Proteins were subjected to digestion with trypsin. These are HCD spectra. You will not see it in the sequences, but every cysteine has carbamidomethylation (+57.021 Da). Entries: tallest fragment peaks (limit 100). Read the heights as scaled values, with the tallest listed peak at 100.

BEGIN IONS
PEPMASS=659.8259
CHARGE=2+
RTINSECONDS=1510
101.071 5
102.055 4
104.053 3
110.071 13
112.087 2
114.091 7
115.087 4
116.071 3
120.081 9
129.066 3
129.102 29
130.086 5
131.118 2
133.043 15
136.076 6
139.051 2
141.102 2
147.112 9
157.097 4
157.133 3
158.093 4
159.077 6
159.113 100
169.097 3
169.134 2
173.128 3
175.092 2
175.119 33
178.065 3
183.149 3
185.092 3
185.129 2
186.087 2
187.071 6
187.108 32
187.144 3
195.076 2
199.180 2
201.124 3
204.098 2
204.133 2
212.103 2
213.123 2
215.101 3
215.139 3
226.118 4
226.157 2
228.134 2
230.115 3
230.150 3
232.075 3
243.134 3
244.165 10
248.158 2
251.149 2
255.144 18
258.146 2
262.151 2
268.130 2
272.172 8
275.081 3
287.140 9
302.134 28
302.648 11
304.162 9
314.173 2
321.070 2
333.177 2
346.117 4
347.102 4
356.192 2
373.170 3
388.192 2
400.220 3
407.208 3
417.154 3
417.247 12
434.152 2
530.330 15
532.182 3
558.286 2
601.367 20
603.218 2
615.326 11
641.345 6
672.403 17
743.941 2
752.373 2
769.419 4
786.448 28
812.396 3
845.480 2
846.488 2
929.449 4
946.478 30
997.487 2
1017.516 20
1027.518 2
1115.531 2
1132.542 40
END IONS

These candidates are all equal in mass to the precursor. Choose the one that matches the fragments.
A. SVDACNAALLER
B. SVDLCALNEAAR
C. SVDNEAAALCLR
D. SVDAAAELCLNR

A, that is, SVDACNAALLER. Matching b and y ions: 13 for A, 5 for B, 5 for C and 7 for D.

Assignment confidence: very strong
Annotated peaks: 102.055: E immonium | 112.087: R-NH3 immonium | 133.043: C(cam) immonium | 157.133: internal AL-CO | 158.093: y1-NH3 | 159.077: internal DA-CO | 159.113: a2 | 169.097: b2-H2O | 175.119: y1 | 185.129: internal AL | 186.087: internal NA | 187.071: internal DA | 187.108: b2 | 215.101: internal VD | 215.139: internal LE-CO | 232.075: internal AC | 243.134: internal LE | 275.081: internal CN | 302.134: b3 | 304.162: y2 | 346.117: internal ACN | 347.102: internal DAC | 373.170: b4 | 400.220: y3-NH3 | 417.154: internal ACNA | 417.247: y3 | 530.330: y4 | 601.367: y5 | 672.403: y6 | 769.419: y7-NH3 | 786.448: y7 | 929.449: y8-NH3 | 946.478: y8 | 997.487: b10-H2O | 1017.516: y9 | 1132.542: y10